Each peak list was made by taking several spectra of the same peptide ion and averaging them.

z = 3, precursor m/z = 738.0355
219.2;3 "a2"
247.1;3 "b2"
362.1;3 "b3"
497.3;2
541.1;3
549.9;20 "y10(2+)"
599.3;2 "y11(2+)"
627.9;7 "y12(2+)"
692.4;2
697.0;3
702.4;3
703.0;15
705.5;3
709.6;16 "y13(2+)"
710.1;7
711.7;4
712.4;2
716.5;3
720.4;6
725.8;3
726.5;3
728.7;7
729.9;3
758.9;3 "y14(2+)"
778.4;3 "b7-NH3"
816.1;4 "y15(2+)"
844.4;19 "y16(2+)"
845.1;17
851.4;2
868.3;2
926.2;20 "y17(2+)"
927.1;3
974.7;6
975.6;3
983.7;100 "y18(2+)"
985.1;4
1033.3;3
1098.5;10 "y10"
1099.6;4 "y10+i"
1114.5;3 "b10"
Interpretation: FVDYGNVYGVPEHTSSLSLK
Match confidence: 0.99
Modified residues: none | Explained intensity: 67% | Bond coverage: 9 of 19 | Protein: Glucosidase 2 subunit alpha (gls2, Q9US55) | Taxon: Schizosaccharomyces pombe | Stretches of unproven order: F1-V2, P11-K20

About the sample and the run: This sample is of Schizosaccharomyces pombe origin. Ions fragmented via CID. Low-resolution MS/MS; allow 0.5 m/z on fragment masses.